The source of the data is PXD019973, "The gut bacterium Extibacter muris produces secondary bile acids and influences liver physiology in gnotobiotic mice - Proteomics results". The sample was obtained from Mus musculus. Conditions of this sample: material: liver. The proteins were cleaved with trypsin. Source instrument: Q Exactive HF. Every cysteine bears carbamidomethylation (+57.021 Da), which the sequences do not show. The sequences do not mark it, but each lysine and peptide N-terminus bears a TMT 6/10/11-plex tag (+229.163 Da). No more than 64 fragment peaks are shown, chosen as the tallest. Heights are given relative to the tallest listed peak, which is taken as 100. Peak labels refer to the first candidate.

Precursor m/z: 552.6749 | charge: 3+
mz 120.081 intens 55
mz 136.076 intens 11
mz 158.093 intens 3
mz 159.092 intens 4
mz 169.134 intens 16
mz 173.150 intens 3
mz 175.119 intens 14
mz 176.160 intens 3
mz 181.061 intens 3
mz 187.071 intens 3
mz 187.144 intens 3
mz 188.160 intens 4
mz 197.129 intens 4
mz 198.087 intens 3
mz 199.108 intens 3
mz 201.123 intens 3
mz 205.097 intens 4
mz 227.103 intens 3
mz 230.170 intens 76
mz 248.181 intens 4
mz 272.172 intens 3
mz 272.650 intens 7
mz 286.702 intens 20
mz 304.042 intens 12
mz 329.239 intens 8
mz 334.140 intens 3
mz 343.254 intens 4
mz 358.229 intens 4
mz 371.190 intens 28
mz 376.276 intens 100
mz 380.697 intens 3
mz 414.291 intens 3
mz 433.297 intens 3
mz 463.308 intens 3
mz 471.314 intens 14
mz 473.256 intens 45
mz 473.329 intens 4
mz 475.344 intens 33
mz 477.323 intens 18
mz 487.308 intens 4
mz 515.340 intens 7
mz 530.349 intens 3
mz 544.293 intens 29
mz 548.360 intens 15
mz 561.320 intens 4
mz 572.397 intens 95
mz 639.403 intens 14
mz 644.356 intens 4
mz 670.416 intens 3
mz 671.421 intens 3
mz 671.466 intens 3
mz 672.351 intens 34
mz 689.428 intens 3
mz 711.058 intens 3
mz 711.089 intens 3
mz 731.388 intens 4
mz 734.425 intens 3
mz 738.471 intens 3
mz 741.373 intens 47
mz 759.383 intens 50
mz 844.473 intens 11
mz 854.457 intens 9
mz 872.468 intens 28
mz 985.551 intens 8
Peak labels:
| m/z | ion |
|---|---|
| 169.134 | int VP-CO |
| 187.071 | int DA |
| 197.129 | int VP |
| 201.123 | int SL |
| 230.170 | cleaved tag |
| 286.702 | y3²⁺ |
| 358.229 | b1 |
| 376.276 | y1 |
| 473.256 | b2 |
| 475.344 | y2 |
| 544.293 | b3 |
| 572.397 | y3 |
| 644.356 | a4 |
| 671.466 | y4 |
| 672.351 | b4 |
| 731.388 | a5 |
| 741.373 | b5-H2O |
| 759.383 | b5 |
| 844.473 | a6 |
| 854.457 | b6-H2O |
| 872.468 | b6 |
| 985.551 | b7 |
Best match: QDAQSLLVPVK (99%)
Mods: only the fixed ones; Matched intensity: 68%; Backbone bonds with an ion: 10 of 10; Protein: Alpha-aminoadipic semialdehyde synthase, mitochondrial (Aass, Q99K67); Taxon: Mus musculus; Measured neutral mass: 1655.003 Da